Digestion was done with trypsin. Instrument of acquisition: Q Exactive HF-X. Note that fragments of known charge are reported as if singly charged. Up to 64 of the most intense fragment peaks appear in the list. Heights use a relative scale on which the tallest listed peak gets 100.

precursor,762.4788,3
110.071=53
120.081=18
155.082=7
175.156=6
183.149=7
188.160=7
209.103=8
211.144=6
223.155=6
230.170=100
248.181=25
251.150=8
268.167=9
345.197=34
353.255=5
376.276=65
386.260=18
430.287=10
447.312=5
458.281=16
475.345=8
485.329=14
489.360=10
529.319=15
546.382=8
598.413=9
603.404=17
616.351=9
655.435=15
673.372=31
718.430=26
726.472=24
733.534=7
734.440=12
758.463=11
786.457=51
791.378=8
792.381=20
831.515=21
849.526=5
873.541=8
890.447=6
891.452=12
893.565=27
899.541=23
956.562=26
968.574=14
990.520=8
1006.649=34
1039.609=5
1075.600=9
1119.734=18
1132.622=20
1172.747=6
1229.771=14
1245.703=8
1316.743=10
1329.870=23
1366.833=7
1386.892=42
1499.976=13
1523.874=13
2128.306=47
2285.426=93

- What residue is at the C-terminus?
  Lysine, K.

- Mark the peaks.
  376.276: y1 | 733.534: y2 | 893.565: y3 | 1006.649: y4 | 1119.734: y5 | 1329.870: y7 | 1386.892: y8 | 1499.976: y9 | 345.197: b1 | 458.281: b2 | 529.319: b3 | 616.351: b4 | 673.372: b5 | 786.457: b6 | 899.541: b7 | 956.562: b8 | 430.287: a2 | 758.463: a6 | 2285.426: p | 268.167: IGP internal | 230.170: intact tag

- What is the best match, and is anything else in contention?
  #1 [TMT6plex]-DIASGLIGPLIIC[Carbamidomethyl]K[TMT6plex]K[TMT6plex] (99%)

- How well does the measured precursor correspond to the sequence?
  The theoretical value, m/z 762.4793, yields a relative error of -0.7 ppm.

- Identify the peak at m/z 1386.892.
  Peak at m/z 1386.892, assigned y8: the last 8 residues (GPLIICKK), charge 1+.

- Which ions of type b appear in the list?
  b1, b2, b3, b4, b5, b6, b7 and b8.

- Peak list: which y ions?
  y1, y2, y3, y4, y5, y7, y8 and y9.